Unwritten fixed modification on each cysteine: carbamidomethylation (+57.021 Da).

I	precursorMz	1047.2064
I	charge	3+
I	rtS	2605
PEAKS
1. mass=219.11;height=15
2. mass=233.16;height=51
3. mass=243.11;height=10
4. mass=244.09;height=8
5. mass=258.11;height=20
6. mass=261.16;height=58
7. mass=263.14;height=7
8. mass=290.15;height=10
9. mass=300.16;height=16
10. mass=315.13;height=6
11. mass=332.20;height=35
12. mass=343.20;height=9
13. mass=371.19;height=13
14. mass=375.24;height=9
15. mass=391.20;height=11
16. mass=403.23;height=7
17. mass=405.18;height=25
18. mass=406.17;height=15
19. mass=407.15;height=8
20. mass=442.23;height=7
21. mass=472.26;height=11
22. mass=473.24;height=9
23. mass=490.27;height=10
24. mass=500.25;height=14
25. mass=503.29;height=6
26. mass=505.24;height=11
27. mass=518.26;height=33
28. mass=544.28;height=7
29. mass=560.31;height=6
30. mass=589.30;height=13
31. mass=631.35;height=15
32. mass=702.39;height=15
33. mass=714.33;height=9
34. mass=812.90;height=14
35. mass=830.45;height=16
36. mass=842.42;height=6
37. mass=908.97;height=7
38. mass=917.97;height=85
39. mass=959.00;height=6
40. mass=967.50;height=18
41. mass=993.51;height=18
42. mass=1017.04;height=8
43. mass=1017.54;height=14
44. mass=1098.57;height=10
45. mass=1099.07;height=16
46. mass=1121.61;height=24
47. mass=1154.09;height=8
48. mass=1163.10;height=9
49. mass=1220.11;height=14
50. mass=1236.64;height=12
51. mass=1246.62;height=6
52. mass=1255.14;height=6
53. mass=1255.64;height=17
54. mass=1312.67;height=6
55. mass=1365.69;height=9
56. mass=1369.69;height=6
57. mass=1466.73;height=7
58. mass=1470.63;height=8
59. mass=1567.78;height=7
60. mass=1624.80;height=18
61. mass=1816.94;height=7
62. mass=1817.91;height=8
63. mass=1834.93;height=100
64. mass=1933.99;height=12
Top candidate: IFAADIANQYVVPLGTTEDKYQAQQSIR (99%)
PTMs: none | Chemical formula: C140H219N37O45 | Bonds covered: 21 of 27 | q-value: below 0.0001 | Protein match: Bisucaberin biosynthesis protein C (bibC, B6EP94) | Protein's organism: Aliivibrio salmonicida | Order taken from the database: I1-F2, N8-Q9, P13-L14, Q22-A23, S26-R28
Fragment annotation: 219.11 -> int. FA, 233.16 -> a2, 243.11 -> int. NQ, 258.11 -> int. AAD, 261.16 -> b2, 263.14 -> int. YV, 290.15 -> int. FAA, 300.16 -> int. ADI, 332.20 -> b3, 371.19 -> int. AADI, 375.24 -> y3, 391.20 -> int. QYV, 403.23 -> b4, 405.18 -> int. FAAD, 406.17 -> int. NQY, 490.27 -> a5, 500.25 -> b5-H2O, 503.29 -> y4, 505.24 -> int. NQYV, 518.26 -> b5, 631.35 -> b6, 702.39 -> b7, 812.90 -> y14(2+), 830.45 -> y7, 908.97 -> y16-H2O(2+), 917.97 -> y16(2+), 959.00 -> y17-NH3(2+), 967.50 -> y17(2+), 993.51 -> y8, 1017.04 -> y18(2+), 1017.54 -> y18(2+) M+1, 1098.57 -> y19(2+), 1099.07 -> y19(2+) M+1, 1121.61 -> y9, 1154.09 -> y20-NH3(2+), 1236.64 -> y10, 1246.62 -> b23-NH3(2+), 1255.14 -> b23(2+), 1255.64 -> b23(2+) M+1, 1365.69 -> y11, 1466.73 -> y12, 1567.78 -> y13, 1624.80 -> y14, 1817.91 -> y16-NH3, 1834.93 -> y16, 1933.99 -> y17

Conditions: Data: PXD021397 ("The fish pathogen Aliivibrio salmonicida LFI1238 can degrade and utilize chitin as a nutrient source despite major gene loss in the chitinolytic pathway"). Taxon: Aliivibrio salmonicida LFI1238. Recorded for this sample: strain: LFI1238; medium: minimal medium with 1% beta-chitin as sole carbon source; time: mid-exponential phase. Enzyme used for proteolysis: trypsin. Peptides were fragmented with HCD and the spectra were recorded on Q Exactive.